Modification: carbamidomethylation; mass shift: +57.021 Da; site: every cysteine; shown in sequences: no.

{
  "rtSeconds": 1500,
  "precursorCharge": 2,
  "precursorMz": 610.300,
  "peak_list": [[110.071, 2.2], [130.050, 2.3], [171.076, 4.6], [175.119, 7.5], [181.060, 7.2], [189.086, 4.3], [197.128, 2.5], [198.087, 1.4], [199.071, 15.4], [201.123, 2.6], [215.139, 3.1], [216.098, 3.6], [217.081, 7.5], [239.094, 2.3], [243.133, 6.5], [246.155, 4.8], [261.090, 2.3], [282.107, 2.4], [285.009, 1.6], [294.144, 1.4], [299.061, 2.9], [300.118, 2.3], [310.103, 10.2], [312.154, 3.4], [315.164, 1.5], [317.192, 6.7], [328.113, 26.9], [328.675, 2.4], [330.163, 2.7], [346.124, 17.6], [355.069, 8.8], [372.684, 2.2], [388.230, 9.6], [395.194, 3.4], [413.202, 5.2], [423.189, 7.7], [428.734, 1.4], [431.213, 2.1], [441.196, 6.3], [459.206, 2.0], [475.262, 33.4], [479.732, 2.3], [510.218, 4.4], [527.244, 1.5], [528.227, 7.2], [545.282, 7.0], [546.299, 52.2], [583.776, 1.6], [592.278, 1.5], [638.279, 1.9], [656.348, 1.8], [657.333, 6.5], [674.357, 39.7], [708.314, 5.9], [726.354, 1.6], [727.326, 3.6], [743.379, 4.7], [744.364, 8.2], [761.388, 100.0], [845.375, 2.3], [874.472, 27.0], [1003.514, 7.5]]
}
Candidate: ESELSQASAAAR
Estimated confidence: 99%
Mods: none
Molecular formula: C48H82N16O21
Matched intensity: 81%
Protein: RNA-binding protein 4 (RBM4, Q9BWF3)
Residues: 330-341
Species: Homo sapiens
Matched peaks: 175.119 y1, 189.086 a2, 198.087 int SQ-18, 199.071 b2-18, 201.123 int LS, 215.139 int EL-28, 216.098 int SQ, 217.081 b2, 243.133 int EL, 246.155 y2, 312.154 int SEL-18, 317.192 y3, 328.113 b3-18, 328.675 y7-18^2, 330.163 int SEL, 346.124 b3, 372.684 y8-17^2, 388.230 y4, 428.734 y9-18^2, 431.213 a4, 441.196 b4-18, 459.206 b4, 475.262 y5, 528.227 b5-18, 546.299 y6, 656.348 y7-18, 657.333 y7-17, 674.357 y7, 727.326 b7-18, 743.379 y8-18, 744.364 y8-17, 761.388 y8, 874.472 y9, 1003.514 y10

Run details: Sample from Homo sapiens. Acquired with HCD fragmentation.